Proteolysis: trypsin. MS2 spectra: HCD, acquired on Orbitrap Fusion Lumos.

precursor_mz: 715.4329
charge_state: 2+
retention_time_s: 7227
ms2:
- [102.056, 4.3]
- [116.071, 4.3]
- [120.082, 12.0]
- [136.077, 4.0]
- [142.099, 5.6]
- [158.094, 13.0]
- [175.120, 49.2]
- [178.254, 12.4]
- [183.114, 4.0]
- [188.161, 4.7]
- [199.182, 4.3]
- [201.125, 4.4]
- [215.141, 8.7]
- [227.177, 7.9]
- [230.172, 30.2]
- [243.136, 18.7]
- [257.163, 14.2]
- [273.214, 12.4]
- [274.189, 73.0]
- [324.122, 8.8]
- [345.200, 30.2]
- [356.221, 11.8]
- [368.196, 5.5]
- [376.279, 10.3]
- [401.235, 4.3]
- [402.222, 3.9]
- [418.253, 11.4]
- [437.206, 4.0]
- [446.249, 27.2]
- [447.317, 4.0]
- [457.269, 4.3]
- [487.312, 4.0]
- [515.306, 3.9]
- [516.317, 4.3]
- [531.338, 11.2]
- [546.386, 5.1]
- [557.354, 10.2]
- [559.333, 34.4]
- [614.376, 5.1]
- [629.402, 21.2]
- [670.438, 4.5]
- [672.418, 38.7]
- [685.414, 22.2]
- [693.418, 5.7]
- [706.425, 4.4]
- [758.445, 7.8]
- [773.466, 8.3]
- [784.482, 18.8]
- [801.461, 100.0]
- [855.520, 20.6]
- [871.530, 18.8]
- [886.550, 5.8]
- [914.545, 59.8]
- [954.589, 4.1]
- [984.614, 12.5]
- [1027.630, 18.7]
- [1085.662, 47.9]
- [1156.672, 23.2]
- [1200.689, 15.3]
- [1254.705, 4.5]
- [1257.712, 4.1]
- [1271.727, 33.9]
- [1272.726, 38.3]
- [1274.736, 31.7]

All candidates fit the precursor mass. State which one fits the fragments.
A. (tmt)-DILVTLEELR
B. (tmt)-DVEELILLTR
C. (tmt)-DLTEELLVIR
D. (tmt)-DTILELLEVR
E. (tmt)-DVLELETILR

Candidate D, (tmt)-DTILELLEVR.

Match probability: 99%
Matched peaks: immonium E at 102.056, y(1)-NH3 at 158.094, y(1) at 175.120, internal-IL-CO at 199.182, internal-TI at 215.141, internal-IL at 227.177, intact tag at 230.172, internal-LE at 243.136, y(2)-NH3 at 257.163, y(2) at 274.189, b(1) at 345.200, internal-ILE at 356.221, a(2) at 418.253, b(2) at 446.249, internal-TILE at 457.269, y(4) at 516.317, a(3) at 531.338, b(3) at 559.333, y(5) at 629.402, b(4) at 672.418, precursor-H2O(2+) at 706.425, y(6) at 758.445, a(5) at 773.466, b(5) at 801.461, y(7) at 871.530, a(6) at 886.550, b(6) at 914.545, y(8) at 984.614, b(7) at 1027.630, y(9) at 1085.662, b(8) at 1156.672